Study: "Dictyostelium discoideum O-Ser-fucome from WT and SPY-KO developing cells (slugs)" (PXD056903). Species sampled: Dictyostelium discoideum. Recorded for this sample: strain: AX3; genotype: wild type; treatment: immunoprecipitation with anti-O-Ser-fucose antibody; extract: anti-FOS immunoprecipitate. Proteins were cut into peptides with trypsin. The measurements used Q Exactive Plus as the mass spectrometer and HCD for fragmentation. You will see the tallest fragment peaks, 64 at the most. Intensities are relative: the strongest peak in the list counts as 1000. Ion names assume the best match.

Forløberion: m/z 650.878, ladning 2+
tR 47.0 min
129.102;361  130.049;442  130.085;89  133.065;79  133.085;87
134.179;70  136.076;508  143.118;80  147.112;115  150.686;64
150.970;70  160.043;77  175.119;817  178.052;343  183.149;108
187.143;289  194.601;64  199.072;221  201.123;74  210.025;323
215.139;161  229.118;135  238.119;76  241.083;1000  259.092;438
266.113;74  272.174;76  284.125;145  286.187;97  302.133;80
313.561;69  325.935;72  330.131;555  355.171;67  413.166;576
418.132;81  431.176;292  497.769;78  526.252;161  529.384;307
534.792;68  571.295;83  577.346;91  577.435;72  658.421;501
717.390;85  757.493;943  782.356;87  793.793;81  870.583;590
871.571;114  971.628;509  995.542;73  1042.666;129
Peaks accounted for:
175.12 → y(1)
529.38 → y(4)
658.42 → y(5)
757.49 → y(6)
870.58 → y(7)
971.63 → y(8)
1042.67 → y(9)
130.05 → b(1)
259.09 → b(2)
330.13 → b(3)
431.18 → b(4)
286.19 → y(2)-NH3
577.35 → y(10)-H2O(2+)
241.08 → b(2)-H2O
413.17 → b(4)-H2O
526.25 → b(5)-H2O
302.13 → a(3)
187.14 → int(TI-CO)
201.12 → int(VE-CO)
215.14 → int(TI)
229.12 → int(VE)
Sequences that fit:
* (ac)-SEATIVELLKR | secure, 99%
PTMs: acetylation on the N-terminus; Calculated mass: 1299.7398 Da; Share of listed intensity explained: 67%; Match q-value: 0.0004; From protein: Adenylyl cyclase-associated protein (cap, P54654); Taxon: Dictyostelium discoideum; Precursor neutral mass: 1299.741 Da; Order not shown by the fragments: L8-K10